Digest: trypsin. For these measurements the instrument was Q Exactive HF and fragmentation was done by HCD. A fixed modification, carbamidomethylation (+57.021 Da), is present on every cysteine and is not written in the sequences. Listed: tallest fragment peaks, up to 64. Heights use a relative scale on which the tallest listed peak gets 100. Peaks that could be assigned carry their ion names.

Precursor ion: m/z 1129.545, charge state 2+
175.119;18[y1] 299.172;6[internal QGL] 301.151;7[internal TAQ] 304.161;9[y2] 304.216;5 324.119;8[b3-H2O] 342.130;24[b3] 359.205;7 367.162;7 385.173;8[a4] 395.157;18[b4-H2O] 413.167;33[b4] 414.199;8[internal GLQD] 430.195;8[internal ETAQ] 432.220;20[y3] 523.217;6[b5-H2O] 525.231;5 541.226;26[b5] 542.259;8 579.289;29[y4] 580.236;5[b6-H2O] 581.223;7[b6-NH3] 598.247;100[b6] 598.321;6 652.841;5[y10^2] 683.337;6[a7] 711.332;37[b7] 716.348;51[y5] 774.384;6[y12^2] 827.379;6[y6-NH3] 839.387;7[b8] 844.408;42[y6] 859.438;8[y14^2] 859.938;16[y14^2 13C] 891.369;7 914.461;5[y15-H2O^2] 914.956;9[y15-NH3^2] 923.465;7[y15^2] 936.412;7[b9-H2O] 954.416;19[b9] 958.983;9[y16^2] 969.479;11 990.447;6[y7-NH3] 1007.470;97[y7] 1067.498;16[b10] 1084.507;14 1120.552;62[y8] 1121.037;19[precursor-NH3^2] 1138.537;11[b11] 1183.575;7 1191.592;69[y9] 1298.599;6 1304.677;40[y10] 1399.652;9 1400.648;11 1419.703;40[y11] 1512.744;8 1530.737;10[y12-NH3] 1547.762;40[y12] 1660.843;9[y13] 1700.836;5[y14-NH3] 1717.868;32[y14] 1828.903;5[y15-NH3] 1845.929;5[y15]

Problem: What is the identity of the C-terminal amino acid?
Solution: The residue is arginine (R).

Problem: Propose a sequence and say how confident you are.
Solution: [Gln->pyro-Glu]-QETAQGLQDLAIYQHFQER
Confidence: almost certain

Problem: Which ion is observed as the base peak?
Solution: The peak at m/z 598.247 comes from b6, that is, the first 6 residues (QETAQG), charge 1+.

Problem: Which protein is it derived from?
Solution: Slr1610 protein (slr1610, P72888), residues 299 to 317.

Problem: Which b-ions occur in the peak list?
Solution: b3, b4, b5, b6, b7, b8, b9, b10 and b11.

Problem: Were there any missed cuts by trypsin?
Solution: None were missed.